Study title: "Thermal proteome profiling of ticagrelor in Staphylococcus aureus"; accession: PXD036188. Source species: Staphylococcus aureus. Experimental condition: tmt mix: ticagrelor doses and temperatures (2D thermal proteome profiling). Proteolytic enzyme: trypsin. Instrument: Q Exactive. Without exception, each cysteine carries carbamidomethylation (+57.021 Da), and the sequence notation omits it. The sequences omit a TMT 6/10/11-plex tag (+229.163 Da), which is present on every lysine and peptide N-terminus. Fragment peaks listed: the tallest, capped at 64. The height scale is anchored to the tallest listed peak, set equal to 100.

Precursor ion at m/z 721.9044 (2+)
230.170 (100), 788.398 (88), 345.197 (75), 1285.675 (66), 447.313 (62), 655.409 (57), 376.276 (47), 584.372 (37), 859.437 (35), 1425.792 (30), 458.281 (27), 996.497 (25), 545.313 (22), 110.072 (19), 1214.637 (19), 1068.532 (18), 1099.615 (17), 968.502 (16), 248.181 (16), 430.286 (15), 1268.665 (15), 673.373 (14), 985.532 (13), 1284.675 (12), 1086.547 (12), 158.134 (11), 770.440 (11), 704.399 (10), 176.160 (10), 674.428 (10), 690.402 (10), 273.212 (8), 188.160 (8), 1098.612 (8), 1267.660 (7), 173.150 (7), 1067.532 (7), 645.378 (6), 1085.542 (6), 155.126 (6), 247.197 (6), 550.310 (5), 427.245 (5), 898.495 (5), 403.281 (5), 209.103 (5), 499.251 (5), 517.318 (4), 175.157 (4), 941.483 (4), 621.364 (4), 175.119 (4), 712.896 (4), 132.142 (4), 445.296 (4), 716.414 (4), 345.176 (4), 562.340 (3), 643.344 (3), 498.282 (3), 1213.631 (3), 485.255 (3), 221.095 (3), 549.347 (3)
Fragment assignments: 376.276 y1 +K, 447.313 y2 +A, 584.372 y3 +H, 655.409 y4 +A, 770.440 y5 +D, 898.495 y6 +Q, 985.532 y7 +S, 1098.612 y8 +L, 345.197 b1 +D, 458.281 b2 +L, 545.313 b3 +S, 673.373 b4 +Q, 788.398 b5 +D, 859.437 b6 +A, 996.497 b7 +H, 1067.532 b8 +A, 968.502 y7-NH3, 430.286 a2, 517.318 a3, 645.378 a4, 712.896 precursor-H2O++, 209.103 internal-AH, 110.072 Imm-H, 230.170 whole tag
Call: DLSQDAHAK - 0.99
Mods: only the fixed ones
Molecular formula: C56[13C]8H105N15[15N]2O20
Mass error: +0.8 ppm
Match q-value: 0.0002
Observed mass: 1441.794 Da